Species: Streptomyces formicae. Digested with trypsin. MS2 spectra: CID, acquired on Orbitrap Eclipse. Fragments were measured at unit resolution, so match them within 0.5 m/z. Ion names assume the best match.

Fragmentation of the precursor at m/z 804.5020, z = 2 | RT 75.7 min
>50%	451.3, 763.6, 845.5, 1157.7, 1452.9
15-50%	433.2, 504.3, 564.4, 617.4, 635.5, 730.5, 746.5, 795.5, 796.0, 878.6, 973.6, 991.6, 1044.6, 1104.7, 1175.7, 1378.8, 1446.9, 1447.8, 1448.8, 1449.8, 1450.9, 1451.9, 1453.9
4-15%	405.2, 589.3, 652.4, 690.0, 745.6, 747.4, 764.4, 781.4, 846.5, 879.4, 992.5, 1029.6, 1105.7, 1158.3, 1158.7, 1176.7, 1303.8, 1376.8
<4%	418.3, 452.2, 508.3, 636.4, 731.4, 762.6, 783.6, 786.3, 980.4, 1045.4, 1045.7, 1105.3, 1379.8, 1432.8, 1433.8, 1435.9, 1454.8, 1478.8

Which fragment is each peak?
451.3 is y1, 564.4 is y2, 635.5 is y3, 763.6 is y4, 878.6 is y5, 991.6 is y6, 1104.7 is y7, 1175.7 is y8, 433.2 is b1, 504.3 is b2, 617.4 is b3, 730.5 is b4, 845.5 is b5, 973.6 is b6, 1044.6 is b7, 1157.7 is b8, 746.5 is y4-NH3, 405.2 is a1, 589.3 is a3, 795.5 is precursor-H2O++, 452.2 is y1 isotope, 636.4 is y3 isotope, 731.4 is b4 isotope, 747.4 is y4-NH3 isotope, 764.4 is y4 isotope, 846.5 is b5 isotope, 879.4 is y5 isotope, 992.5 is y6 isotope, 1176.7 is y8 isotope

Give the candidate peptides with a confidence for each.
#1 [TMTpro]-QALLDQALK[TMTpro]: 99%

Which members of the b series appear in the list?
b1, b2, b3, b4, b5, b6, b7 and b8.

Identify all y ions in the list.
y1, y2, y3, y4, y5, y6, y7 and y8.

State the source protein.
ATPase involved in DNA repair (KY5_1296, A0A291Q4B5), residues 395 to 403; it is shared, with other genes numbering 1.